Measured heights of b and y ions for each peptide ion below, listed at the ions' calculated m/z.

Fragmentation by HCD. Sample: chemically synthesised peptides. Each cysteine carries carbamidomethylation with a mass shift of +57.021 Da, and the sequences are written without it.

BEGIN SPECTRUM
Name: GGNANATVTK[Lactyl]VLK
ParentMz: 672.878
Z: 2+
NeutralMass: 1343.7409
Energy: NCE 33
115.05; 10 [b2] / 147.11; 48 [y1]
229.09; 66 [b3] / 260.20; 26 [y2]
300.13; 30 [b4] / 359.27; 20 [y3]
414.17; 7 [b5] / 485.21; 9 [b6]
559.38; 22 [y4] / 660.43; 52 [y5]
759.50; 46 [y6] / 786.37; 5 [b9]
860.55; 100 [y7] / 931.58; 66 [y8]
1045.63; 64 [y9] / 1116.66; 14 [y10]
END SPECTRUM

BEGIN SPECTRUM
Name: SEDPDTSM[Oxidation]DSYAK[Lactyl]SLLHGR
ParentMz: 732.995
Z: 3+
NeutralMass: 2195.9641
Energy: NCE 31
175.12; 73 [y1] / 217.08; 100 [b2]
232.14; 50 [y2] / 241.65; 2 [y4^2]
332.11; 71 [b3] / 341.70; 11 [y6^2]
369.20; 76 [y3] / 429.16; 24 [b4]
477.28; 15 [y8^2] / 482.28; 47 [y4]
558.81; 7 [y9^2] / 595.37; 32 [y5]
602.33; 22 [y10^2] / 645.24; 9 [b6]
659.84; 26 [y11^2] / 682.40; 86 [y6]
776.87; 29 [y13^2] / 827.40; 30 [y14^2]
858.35; 1 [b15^2] / 879.30; 3 [b8]
882.52; 27 [y7] / 884.91; 39 [y15^2]
933.44; 91 [y16^2] / 953.55; 38 [y8]
990.95; 12 [y17^2] / 1081.36; 4 [b10]
1116.62; 25 [y9] / 1203.65; 23 [y10]
1318.68; 27 [y11] / 1653.79; 2 [y14]
END SPECTRUM

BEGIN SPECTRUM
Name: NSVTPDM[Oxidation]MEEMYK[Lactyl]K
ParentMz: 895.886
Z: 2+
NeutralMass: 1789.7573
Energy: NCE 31
147.11; 31 [y1] / 202.08; 92 [b2]
301.15; 100 [b3] / 347.23; 48 [y2]
402.20; 48 [b4] / 499.25; 1 [b5]
510.29; 29 [y3] / 641.33; 12 [y4]
695.29; 49 [y10^2] / 745.81; 38 [y11^2]
761.31; 1 [b7] / 770.38; 18 [y5]
795.35; 2 [y12^2] / 899.42; 16 [y6]
1030.46; 6 [y7] / 1177.49; 2 [y8]
1292.52; 13 [y9] / 1389.57; 61 [y10]
1490.62; 20 [y11] / 1589.69; 1 [y12]
END SPECTRUM

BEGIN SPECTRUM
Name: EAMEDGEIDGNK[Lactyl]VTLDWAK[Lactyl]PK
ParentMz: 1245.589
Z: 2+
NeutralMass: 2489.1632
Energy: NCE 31
147.11; 13 [y1] / 201.09; 23 [b2]
244.17; 100 [y2] / 332.13; 15 [b3]
444.28; 42 [y3] / 461.17; 10 [b4]
515.32; 20 [y4] / 576.20; 8 [b5]
633.22; 9 [b6] / 701.40; 35 [y5]
750.91; 1 [y12^2] / 762.26; 28 [b7]
781.34; 1 [b14^2] / 808.42; 1 [y13^2]
816.43; 37 [y6] / 864.96; 1 [y14^2]
875.35; 10 [b8] / 929.51; 15 [y7]
990.37; 3 [b9] / 1015.51; 2 [y17^2]
1030.56; 65 [y8] / 1047.39; 1 [b10]
1080.03; 1 [y18^2] / 1129.63; 30 [y9]
1145.55; 3 [y19^2] / 1161.44; 6 [b11]
1329.74; 15 [y10] / 1361.55; 6 [b12]
1443.78; 5 [y11] / 1460.62; 1 [b13]
1500.81; 24 [y12] / 1561.67; 1 [b14]
1615.83; 35 [y13] / 1674.75; 1 [b15]
1728.92; 13 [y14] / 1789.78; 1 [b16]
1857.96; 2 [y15] / 1914.98; 2 [y16]
END SPECTRUM

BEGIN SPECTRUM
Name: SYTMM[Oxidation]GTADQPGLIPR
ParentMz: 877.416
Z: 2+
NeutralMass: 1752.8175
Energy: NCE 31
175.12; 72 [y1] / 251.10; 43 [b2]
272.17; 100 [y2] / 352.15; 40 [b3]
385.26; 12 [y3] / 483.19; 16 [b4]
652.41; 24 [y6] / 780.47; 32 [y7]
895.50; 23 [y8] / 966.54; 9 [y9]
974.36; 3 [b9] / 1067.58; 11 [y10]
1124.61; 57 [y11] / 1271.64; 34 [y12]
END SPECTRUM

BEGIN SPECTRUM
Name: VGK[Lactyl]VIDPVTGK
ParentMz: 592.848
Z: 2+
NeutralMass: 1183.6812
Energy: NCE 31
147.11; 46 [y1] / 157.10; 24 [b2]
204.13; 6 [y2] / 285.19; 1 [b5^2]
305.18; 17 [y3] / 357.21; 100 [b3]
404.25; 2 [y4] / 456.28; 15 [b4]
501.30; 73 [y5] / 514.80; 6 [y9^2]
569.37; 1 [b5] / 616.33; 31 [y6]
729.41; 70 [y7] / 828.48; 43 [y8]
880.51; 3 [b8] / 1028.60; 8 [y9]
1085.62; 11 [y10]
END SPECTRUM

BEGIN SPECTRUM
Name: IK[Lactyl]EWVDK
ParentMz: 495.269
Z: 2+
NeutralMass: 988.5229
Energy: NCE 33
147.11; 33 [y1] / 262.14; 62 [y2]
314.21; 36 [b2] / 315.17; 2 [b4^2]
361.21; 35 [y3] / 438.73; 9 [y6^2]
443.25; 28 [b3] / 547.29; 38 [y4]
629.33; 7 [b4] / 676.33; 69 [y5]
728.40; 2 [b5] / 876.45; 100 [y6]
END SPECTRUM

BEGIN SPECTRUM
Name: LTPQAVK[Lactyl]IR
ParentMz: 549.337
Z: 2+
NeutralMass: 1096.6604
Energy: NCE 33
175.12; 10 [y1] / 215.14; 10 [b2]
288.20; 5 [y2] / 294.20; 1 [y4^2]
393.75; 3 [y6^2] / 440.25; 1 [b4]
442.27; 100 [y7^2] / 488.32; 15 [y3]
492.80; 5 [y8^2] / 587.39; 21 [y4]
658.42; 88 [y5] / 786.48; 39 [y6]
883.54; 64 [y7] / 984.58; 2 [y8]
END SPECTRUM

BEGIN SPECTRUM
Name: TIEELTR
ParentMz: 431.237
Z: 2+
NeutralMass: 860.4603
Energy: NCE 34
175.12; 39 [y1] / 215.14; 19 [b2]
276.17; 3 [y2] / 344.18; 1 [b3]
389.25; 7 [y3] / 473.22; 1 [b4]
518.29; 10 [y4] / 647.34; 100 [y5]
760.42; 2 [y6]
END SPECTRUM

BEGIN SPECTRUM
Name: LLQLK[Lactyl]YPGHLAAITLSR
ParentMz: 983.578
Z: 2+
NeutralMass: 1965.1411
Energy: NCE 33
175.12; 14 [y1] / 227.18; 16 [b2]
262.15; 5 [y2] / 355.23; 50 [b3]
375.24; 4 [y3] / 468.32; 14 [b4]
476.28; 7 [y4] / 589.37; 5 [y5]
660.40; 5 [y6] / 668.43; 8 [b5]
731.44; 12 [y7] / 831.50; 6 [b6]
844.53; 10 [y8] / 981.58; 6 [y9]
1038.61; 9 [y10] / 1135.66; 100 [y11]
1298.72; 41 [y12] / 1498.84; 14 [y13]
END SPECTRUM

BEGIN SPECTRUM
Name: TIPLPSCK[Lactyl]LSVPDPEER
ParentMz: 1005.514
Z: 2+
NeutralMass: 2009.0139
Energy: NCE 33
175.12; 8 [y1] / 215.14; 25 [b2]
304.16; 11 [y2] / 312.19; 8 [b3]
425.28; 1 [b4] / 530.26; 100 [y4]
645.28; 2 [y5] / 742.34; 48 [y6]
841.41; 10 [y7] / 928.44; 29 [y8]
1041.52; 16 [y9] / 1241.64; 9 [y10]
END SPECTRUM

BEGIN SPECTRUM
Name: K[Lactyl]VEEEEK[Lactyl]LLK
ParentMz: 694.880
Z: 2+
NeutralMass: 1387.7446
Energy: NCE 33
147.11; 15 [y1] / 260.20; 10 [y2]
300.19; 29 [b2] / 373.28; 13 [y3]
429.23; 13 [b3] / 558.28; 3 [b4]
573.40; 12 [y4] / 702.44; 9 [y5]
816.36; 4 [b6] / 831.48; 16 [y6]
960.52; 22 [y7] / 1016.48; 3 [b7]
1089.57; 100 [y8] / 1188.64; 26 [y9]
END SPECTRUM

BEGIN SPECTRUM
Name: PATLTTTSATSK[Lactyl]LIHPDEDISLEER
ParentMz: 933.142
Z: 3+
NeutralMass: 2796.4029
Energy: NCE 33
169.10; 30 [b2] / 175.12; 9 [y1]
270.14; 45 [b3] / 304.16; 12 [y2]
383.23; 8 [b4] / 433.20; 3 [y3]
484.28; 5 [b5] / 546.29; 2 [y4]
585.32; 2 [b6] / 601.78; 3 [y10^2]
633.32; 6 [y5] / 670.31; 8 [y11^2]
686.37; 1 [b7] / 726.85; 1 [y12^2]
746.40; 21 [y6] / 783.39; 2 [y13^2]
844.44; 3 [b9] / 861.43; 6 [y7]
883.45; 3 [y14^2] / 926.97; 4 [y15^2]
945.49; 4 [b10] / 969.00; 1 [b18^2]
977.49; 7 [y16^2] / 990.47; 16 [y8]
1013.01; 5 [y17^2] / 1032.52; 1 [b11]
1056.53; 10 [y18^2] / 1105.50; 8 [y9]
1107.05; 9 [y19^2] / 1126.57; 1 [b21^2]
1157.57; 11 [y20^2] / 1202.55; 100 [y10]
1208.10; 12 [y21^2] / 1232.64; 1 [b12]
1247.63; 2 [b23^2] / 1264.64; 4 [y22^2]
1315.16; 3 [y23^2] / 1339.61; 50 [y11]
1345.72; 1 [b13] / 1350.68; 1 [y24^2]
1452.70; 18 [y12] / 1565.78; 8 [y13]
1765.90; 2 [y14] / 1852.93; 3 [y15]
1953.98; 2 [y16]
END SPECTRUM

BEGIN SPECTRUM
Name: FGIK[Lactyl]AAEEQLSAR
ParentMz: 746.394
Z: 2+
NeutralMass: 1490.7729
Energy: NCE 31
175.12; 18 [y1] / 205.10; 15 [b2]
246.16; 3 [y2] / 318.18; 7 [b3]
333.19; 21 [y3] / 446.27; 6 [y4]
452.23; 1 [y8^2] / 487.75; 1 [y9^2]
518.30; 10 [b4] / 574.33; 13 [y5]
587.81; 12 [y10^2] / 589.33; 5 [b5]
644.35; 4 [y11^2] / 660.37; 3 [b6]
672.86; 1 [y12^2] / 703.37; 18 [y6]
789.41; 1 [b7] / 832.42; 36 [y7]
903.45; 83 [y8] / 974.49; 100 [y9]
1046.52; 3 [b9] / 1159.60; 2 [b10]
1174.61; 45 [y10] / 1246.63; 1 [b11]
1287.69; 1 [y11] / 1344.71; 2 [y12]
END SPECTRUM